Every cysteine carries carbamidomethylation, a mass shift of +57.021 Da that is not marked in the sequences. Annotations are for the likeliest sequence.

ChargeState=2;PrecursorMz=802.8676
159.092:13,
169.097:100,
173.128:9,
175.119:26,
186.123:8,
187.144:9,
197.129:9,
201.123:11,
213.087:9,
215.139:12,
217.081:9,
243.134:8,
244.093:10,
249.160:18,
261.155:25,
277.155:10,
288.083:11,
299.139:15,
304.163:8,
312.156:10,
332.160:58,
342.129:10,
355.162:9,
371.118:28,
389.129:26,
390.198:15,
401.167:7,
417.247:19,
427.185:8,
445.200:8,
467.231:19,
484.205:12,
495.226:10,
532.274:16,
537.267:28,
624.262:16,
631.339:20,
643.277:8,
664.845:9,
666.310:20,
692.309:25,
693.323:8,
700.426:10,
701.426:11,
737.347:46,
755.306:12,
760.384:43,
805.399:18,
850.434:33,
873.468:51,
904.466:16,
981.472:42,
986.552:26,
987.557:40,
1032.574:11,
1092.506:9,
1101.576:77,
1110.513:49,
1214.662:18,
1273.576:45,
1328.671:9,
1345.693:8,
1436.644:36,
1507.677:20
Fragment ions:
- y3 +GGK, 261.16
- y4 +E, 390.20
- y5 +F, 537.27
- y6 +E, 666.31
- y7 +A, 737.35
- y8 +L, 850.43
- y9 +M, 981.47
- y10 +E, 1110.51
- y11 +Y, 1273.58
- y12 +Y, 1436.64
- y13 +A, 1507.68
- b2 +PA, 169.10
- b3 +Y, 332.16
- b4 +Y, 495.23
- b5 +E, 624.26
- b6 +M, 755.31
- y2-H2O, 186.12
- y10-H2O, 1092.51
- a3, 304.16
- a4, 467.23
- internal EGG, 244.09
Call: PAYYEMLAEFEGGK, almost certain, 99%
Elemental formula: C74H105N15O23S; Calculated mass: 1603.7228 Da; Intensity explained: 46%; Species: Aquifex aeolicus; Observed mass: 1603.721 Da; Order not shown by the fragments: G12-K14

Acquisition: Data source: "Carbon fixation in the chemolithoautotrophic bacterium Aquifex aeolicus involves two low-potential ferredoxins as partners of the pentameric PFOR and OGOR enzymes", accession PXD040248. Taxon: Aquifex aeolicus. Cells lysed, total soluble and membrane proteins solubilised in 5% SDS, trypsin digested on S-Trap micro columns; nano-LC C18 (EASY-spray) on Q Exactive Plus, top-10 data-dependent acquisition, Proteome Discoverer/Sequest search. Sample details: strain: VF5; material: cells; medium: SME mineral medium with thiosulfate under H2/CO2; time: late exponential phase; extract: total protein extract (5% SDS), S-Trap digestion. Digestion: trypsin. Note that fragmentation was by HCD.